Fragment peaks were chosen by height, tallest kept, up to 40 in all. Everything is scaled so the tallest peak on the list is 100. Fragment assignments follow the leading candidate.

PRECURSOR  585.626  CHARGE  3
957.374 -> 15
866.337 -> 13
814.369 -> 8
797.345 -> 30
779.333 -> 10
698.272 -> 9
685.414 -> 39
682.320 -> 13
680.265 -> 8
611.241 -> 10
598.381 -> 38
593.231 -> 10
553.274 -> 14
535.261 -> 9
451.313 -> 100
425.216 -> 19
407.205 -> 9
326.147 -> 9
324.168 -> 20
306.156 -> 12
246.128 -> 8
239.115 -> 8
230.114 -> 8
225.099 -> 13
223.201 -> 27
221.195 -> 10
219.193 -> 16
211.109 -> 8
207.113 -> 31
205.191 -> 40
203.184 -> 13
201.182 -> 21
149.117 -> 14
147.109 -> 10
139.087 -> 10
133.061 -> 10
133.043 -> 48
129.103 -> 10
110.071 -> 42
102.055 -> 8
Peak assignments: y1 +K(itraq8) = 451.313 | y2 +F = 598.381 | y3 +S = 685.414 | b3 +VSH = 324.168 | b4 +T = 425.216 | b5 +Q = 553.274 | b6 +E = 682.320 | b7 +D = 797.345 | b8 +C(cam) = 957.374 | b3-H2O = 306.156 | b4-H2O = 407.205 | b5-H2O = 535.261 | b7-H2O = 779.333 | SH internal = 225.099 | TQ internal = 230.114 | HT internal = 239.115 | SHT internal = 326.147 | Imm-E = 102.055 | Imm-H = 110.071 | Imm-C(cam) = 133.043
Match: VSHTQEDC(cam)LSFK(itraq8)
Conf.: 99%
Mods: carbamidomethylation on C8 and an iTRAQ 8-plex tag on K12; Monoisotopic mass: 1753.8612 Da; Order taken from the database: V1-H3

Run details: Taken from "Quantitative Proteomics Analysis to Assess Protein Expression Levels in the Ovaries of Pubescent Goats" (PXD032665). Taxon: Capra hircus. Sample conditions: strain: Anhui white goat; material: ovary; itraq mix: prepubertal and pubertal ovaries. Peptides were generated by digestion with trypsin. Data were collected on Q Exactive HF.